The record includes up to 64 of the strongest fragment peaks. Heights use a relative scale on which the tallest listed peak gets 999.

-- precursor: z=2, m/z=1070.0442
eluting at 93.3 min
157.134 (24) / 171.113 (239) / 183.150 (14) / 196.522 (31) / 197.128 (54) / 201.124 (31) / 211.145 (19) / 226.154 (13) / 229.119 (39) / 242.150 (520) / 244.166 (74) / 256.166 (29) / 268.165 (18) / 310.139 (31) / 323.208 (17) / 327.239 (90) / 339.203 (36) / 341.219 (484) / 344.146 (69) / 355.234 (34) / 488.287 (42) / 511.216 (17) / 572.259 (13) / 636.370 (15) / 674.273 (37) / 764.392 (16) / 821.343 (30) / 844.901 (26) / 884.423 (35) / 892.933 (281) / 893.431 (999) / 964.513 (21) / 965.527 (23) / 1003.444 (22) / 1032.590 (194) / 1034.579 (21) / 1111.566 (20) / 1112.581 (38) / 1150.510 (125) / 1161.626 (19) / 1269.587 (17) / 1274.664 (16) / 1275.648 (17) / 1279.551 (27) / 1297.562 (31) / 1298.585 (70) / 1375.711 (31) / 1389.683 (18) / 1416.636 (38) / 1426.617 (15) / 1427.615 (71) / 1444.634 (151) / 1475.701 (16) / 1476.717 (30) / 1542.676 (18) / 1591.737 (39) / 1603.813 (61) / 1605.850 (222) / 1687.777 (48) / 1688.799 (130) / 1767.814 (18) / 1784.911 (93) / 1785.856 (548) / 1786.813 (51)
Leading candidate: VAALPPDSNYFSLEFFPPK (confident, 99%)
Matched intensity: 38% | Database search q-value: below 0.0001 | From protein: MTHFR SAM-binding regulatory domain-containing protein (SMACR_06582, A0A8S8ZTK8) | Protein positions: 98-116 | Organism: Sordaria macrospora | Measured neutral mass: 2138.074 Da | Residues whose order the peaks leave open: V1-A2, P6-D7, S8-N9, S12-L13, E14-F15, P18-K19
Ion assignments: y2 (244.166), y3 (341.219), y4 (488.287), y6 (764.392), y8 (964.513), y9 (1111.566), y10 (1274.664), y12 (1475.701), y14 (1687.777), y15^2+ (892.933), b2 (171.113), b3 (242.150), b4 (355.234), b13 (1375.711), y2-H2O (226.154), y3-H2O (323.208), y15-NH3 (1767.814), y15-NH3^2+ (884.423), a4 (327.239), AAL internal (256.166), PPD internal (310.139), PPDSN internal (511.216), PPDSNY internal (674.273)

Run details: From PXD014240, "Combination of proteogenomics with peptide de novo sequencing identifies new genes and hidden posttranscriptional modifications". Material from Sordaria macrospora was analysed. Sample conditions: strain: R19027 (wild type); genotype: wild type; genome: PRJNA391581; material: mycelium; time: 7 days; medium: BMM liquid medium; method: trypsin digestion, pH 8. Digestion was done with trypsin.